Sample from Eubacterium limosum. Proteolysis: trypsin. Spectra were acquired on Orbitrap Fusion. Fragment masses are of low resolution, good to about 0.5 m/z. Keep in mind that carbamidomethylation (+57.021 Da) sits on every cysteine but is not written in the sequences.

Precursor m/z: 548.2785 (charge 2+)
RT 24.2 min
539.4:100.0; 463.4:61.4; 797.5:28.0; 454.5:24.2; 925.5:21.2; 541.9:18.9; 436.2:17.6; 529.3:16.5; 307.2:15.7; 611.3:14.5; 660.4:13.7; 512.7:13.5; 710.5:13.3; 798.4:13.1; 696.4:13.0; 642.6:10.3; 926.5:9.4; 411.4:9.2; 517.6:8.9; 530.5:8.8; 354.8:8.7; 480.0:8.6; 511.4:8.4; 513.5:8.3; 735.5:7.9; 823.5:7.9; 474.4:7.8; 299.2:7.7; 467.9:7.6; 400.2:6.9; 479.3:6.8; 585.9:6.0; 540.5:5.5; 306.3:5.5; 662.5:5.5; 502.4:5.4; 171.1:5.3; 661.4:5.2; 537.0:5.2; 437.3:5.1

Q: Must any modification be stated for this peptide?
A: No, none.

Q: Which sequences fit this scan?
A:
  AVQTFLECK (confidence 99%)

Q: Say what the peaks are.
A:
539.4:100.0 precursor-H2O++; 463.4:61.4 y7++; 797.5:28.0 y6+; 454.5:24.2 y7-H2O++; 925.5:21.2 y7+; 541.9:18.9 ?; 436.2:17.6 y3+; 529.3:16.5 b5-H2O+; 307.2:15.7 y2+; 611.3:14.5 ?; 660.4:13.7 b6+; 512.7:13.5 y8++; 710.5:13.3 ?; 798.4:13.1 y6+ M+1; 696.4:13.0 y5+; 642.6:10.3 ?; 926.5:9.4 y7+ M+1; 411.4:9.2 ?; 517.6:8.9 ?; 530.5:8.8 ?; 354.8:8.7 ?; 480.0:8.6 ?; 511.4:8.4 ?; 513.5:8.3 ?; 735.5:7.9 ?; 823.5:7.9 ?; 474.4:7.8 ?; 299.2:7.7 b3+; 467.9:7.6 ?; 400.2:6.9 b4+; 479.3:6.8 ?; 585.9:6.0 ?; 540.5:5.5 ?; 306.3:5.5 ?; 662.5:5.5 ?; 502.4:5.4 ?; 171.1:5.3 b2+; 661.4:5.2 b6+ M+1; 537.0:5.2 ?; 437.3:5.1 y3+ M+1